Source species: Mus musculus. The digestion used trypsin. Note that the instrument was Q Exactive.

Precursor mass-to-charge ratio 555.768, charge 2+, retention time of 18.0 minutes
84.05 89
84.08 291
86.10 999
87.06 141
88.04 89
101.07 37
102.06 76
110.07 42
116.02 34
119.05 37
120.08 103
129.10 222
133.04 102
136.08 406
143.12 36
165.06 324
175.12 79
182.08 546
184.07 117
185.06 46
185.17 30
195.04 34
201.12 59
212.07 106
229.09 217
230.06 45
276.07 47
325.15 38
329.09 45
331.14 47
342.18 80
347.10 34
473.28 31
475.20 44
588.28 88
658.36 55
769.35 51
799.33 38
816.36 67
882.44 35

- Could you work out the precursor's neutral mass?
  Multiplying (m/z − 1.00728) by 2 gives a neutral mass of 1109.521 Da.

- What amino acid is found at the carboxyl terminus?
  Tyrosine, symbol Y.

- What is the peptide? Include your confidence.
  NNLKEC[Carbamidomethyl]GLY, 0.98

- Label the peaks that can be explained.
  84.05 immonium E-H2O; 84.08 immonium K-NH3; 86.10 immonium L/I; 87.06 a1; 102.06 immonium E; 133.04 immonium C(cam); 136.08 immonium Y; 182.08 y1; 212.07 b2-NH3; 229.09 b2; 325.15 b3-NH3; 329.09 internal-EC[Carbamidomethyl]G-H2O; 331.14 internal-C[Carbamidomethyl]GL; 342.18 b3; 347.10 internal-EC[Carbamidomethyl]G; 475.20 internal-KEC[Carbamidomethyl]G; 769.35 y6; 799.33 b7-NH3; 816.36 b7; 882.44 y7